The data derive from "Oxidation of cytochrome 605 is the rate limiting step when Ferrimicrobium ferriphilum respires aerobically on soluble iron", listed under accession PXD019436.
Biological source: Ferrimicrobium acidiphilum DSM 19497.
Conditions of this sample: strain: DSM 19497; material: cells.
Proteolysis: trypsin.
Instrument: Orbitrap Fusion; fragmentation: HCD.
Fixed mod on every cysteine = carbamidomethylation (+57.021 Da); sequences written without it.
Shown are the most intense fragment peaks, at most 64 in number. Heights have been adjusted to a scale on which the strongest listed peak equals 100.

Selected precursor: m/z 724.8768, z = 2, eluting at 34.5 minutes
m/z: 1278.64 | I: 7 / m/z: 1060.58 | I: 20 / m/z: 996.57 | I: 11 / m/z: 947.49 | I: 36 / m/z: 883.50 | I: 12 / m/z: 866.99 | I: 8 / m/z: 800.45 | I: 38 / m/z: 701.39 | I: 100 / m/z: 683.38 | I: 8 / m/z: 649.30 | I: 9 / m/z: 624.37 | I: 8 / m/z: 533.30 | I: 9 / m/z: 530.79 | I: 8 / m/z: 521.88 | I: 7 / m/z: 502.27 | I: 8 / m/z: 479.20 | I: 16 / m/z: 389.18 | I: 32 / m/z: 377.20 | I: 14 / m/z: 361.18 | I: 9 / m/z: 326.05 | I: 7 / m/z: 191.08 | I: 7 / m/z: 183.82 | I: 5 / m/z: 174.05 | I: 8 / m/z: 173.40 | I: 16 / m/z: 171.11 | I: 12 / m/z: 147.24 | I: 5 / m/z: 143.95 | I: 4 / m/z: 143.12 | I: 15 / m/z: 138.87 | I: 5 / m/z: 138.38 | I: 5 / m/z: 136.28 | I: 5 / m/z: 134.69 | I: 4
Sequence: AVW[Dioxidation]LM[Oxidation]VPAGVTEK (90%)
Modifications: dioxidation on W3 and oxidation on M5
Theoretical neutral mass: 1447.7381 Da
Matched intensity: 77%
Bond coverage: 6 of 12
Protein match: 6-phosphogluconate dehydrogenase, NADP(+)-dependent, decarboxylating (gndA, A0A0D8FRN7)
Residues whose order the peaks leave open: A1-V2, P7-V10, T11-K13
Interpreted peaks: 377.20 -> y3; 701.39 -> y7; 800.45 -> y8; 947.49 -> y9; 1060.58 -> y10; 530.79 -> y10²⁺; 1278.64 -> y11; 171.11 -> b2; 389.18 -> b3; 502.27 -> b4; 649.30 -> b5; 683.38 -> y7-H2O; 883.50 -> y9-CH4SO; 996.57 -> y10-CH4SO; 143.12 -> a2; 361.18 -> a3; 479.20 -> W[Dioxidation]LM[Oxidation] internal